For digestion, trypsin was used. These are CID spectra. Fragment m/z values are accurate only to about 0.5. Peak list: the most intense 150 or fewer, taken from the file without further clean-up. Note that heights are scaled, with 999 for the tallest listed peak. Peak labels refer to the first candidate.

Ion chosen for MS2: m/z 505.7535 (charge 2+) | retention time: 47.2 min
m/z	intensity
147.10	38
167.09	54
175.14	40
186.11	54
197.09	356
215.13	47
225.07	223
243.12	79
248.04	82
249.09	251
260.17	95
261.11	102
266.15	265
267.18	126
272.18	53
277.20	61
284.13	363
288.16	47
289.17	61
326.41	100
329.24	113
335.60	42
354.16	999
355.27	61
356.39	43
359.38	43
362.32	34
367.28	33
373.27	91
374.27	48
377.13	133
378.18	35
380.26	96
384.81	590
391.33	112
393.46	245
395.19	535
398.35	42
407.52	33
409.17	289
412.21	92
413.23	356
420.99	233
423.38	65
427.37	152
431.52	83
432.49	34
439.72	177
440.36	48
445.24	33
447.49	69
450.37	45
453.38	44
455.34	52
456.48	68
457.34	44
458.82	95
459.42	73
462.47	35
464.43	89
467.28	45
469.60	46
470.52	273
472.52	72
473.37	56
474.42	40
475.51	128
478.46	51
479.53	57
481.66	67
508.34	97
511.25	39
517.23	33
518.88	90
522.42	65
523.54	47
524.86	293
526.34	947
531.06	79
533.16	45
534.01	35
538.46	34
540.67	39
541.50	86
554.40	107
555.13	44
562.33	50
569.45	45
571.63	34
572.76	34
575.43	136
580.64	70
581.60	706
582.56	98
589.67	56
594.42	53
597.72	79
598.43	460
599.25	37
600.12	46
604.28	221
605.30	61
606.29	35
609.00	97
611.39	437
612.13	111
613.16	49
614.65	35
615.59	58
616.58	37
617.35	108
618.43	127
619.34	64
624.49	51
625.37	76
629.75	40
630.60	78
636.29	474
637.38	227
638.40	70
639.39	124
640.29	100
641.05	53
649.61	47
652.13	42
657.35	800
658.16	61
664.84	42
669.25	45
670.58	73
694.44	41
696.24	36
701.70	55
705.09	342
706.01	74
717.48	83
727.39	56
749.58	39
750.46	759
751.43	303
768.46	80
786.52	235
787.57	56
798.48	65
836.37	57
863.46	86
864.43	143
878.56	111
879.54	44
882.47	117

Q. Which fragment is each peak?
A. 147.10 [y1]; 197.09 [a2]; 225.07 [b2]; 266.15 [y2-H2O]; 284.13 [y2]; 329.24 [y5^2]; 354.16 [b3]; 355.27 [b3 13C]; 395.19 [y3-H2O]; 413.23 [y3]; 508.34 [y4-H2O]; 526.34 [y4]; 598.43 [b5]; 599.25 [b5 13C]; 657.35 [y5]; 658.16 [y5 13C]; 727.39 [b6]; 786.52 [y6]; 787.57 [y6 13C]; 864.43 [b7]; 882.47 [y7-NH3]

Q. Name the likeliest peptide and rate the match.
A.
  (-17.03)-QIEMLEHK	99%

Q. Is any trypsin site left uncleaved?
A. No missed sites.

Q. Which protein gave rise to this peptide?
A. IQ motif and SEC7 domain-containing protein 3 (Iqsec3, Q3TES0, Mus musculus), residues 298 to 305; it is shared, with other genes numbering 1.